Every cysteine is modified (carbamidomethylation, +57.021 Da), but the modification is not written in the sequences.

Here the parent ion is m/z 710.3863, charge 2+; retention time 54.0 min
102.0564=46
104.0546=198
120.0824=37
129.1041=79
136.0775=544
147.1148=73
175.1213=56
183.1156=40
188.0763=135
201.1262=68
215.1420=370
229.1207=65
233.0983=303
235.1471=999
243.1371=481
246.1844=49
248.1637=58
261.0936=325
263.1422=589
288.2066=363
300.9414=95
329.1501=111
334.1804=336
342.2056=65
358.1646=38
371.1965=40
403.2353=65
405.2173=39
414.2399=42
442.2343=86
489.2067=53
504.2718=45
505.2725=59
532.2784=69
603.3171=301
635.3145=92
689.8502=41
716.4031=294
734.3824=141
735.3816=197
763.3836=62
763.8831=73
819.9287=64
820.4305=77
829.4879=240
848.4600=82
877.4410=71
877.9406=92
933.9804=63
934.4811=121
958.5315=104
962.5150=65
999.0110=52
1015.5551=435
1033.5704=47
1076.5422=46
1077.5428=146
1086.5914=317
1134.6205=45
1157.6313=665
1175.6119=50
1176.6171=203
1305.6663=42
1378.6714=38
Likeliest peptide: YVAAGELIAEDLR [99%]
PTMs: none; Molecular formula: C63H102N16O21; Intensity explained: 56%; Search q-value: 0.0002; Protein: Toxic anion resistance protein (RAK27_13155, A0AAW9JS43); Species: Carnobacterium maltaromaticum; Observed mass: 1418.758 Da
Matched peaks:
102.0564: E immonium
136.0775: Y immonium
175.1213: y1
201.1262: internal DL-CO
229.1207: internal DL
235.1471: a2
263.1422: b2
288.2066: y2
329.1501: internal AAGE
334.1804: b3
358.1646: internal EDL
371.1965: internal AGEL
403.2353: y3
405.2173: b4
532.2784: y4
603.3171: y5
716.4031: y6
829.4879: y7
958.5315: y8
1015.5551: y9
1086.5914: y10
1157.6313: y11
Further peaks fit a co-eluting peptide: IEVDNIVMEEVK, 2+, precursor 709.37. Ions: y1 147.1148, b2 243.1371, y2 246.1844, b3 342.2056, y4 504.2718, y5 635.3145, y6 734.3824, y9 1076.5422, y10 1175.6119

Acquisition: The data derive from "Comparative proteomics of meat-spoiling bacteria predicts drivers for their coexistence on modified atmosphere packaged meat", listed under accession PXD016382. Sample details: material: bacterial cells; medium: meat simulation medium; time: exponential growth phase. For digestion, trypsin was used. Which instrument and fragmentation? Q Exactive HF-X and HCD.